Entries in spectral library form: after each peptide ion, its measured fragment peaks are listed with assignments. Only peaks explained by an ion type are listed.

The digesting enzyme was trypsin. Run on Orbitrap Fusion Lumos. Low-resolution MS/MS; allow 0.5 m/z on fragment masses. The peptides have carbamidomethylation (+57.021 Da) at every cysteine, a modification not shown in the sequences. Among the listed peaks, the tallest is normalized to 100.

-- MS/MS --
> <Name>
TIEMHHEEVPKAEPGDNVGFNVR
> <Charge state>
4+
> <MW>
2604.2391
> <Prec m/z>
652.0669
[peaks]
m=187.25 h=18 [a2]
m=388.35 h=6 [y3]
m=504.40 h=8 [b8++]
m=535.42 h=15 [y4]
m=592.44 h=100 [y5]
m=601.11 h=9 [b16+++]
m=691.53 h=13 [y6]
m=711.38 h=7 [y19+++]
m=750.53 h=12 [y14++]
m=766.62 h=12 [b13++]
m=805.46 h=9 [y7]
m=864.40 h=10 [y16++]
m=892.36 h=16 [b16-H2O++ or b16-NH3++]
m=901.22 h=28 [b16++]
m=920.52 h=8 [y8]
m=958.23 h=53 [b17++]
m=997.72 h=7 [y18++]
m=1007.48 h=12 [b8]
m=1074.56 h=17 [y10]
m=1106.54 h=32 [b9]
m=1531.73 h=6 [b13]
Confidence in the match: secure

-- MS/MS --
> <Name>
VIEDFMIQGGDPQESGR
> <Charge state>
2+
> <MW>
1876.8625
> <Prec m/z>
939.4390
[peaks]
m=185.24 h=7 [a2]
m=213.22 h=6 [b2]
m=319.24 h=5 [y3]
m=457.30 h=8 [b4]
m=604.40 h=10 [b5]
m=655.39 h=5 [y6-H2O]
m=673.43 h=100 [y6]
m=717.39 h=4 [b6-H2O]
m=735.41 h=13 [b6]
m=788.42 h=4 [y7]
m=845.47 h=11 [y8]
m=848.44 h=4 [b7]
m=902.47 h=54 [y9]
m=1012.49 h=8 [y10-H2O]
m=1013.48 h=24 [y10-NH3]
m=1030.50 h=57 [y10]
m=1143.61 h=48 [y11]
m=1257.63 h=4 [y12-NH3]
m=1274.63 h=33 [y12]
m=1421.70 h=12 [y13]
m=1536.73 h=13 [y14]
m=1665.75 h=12 [y15]
Confidence in the match: secure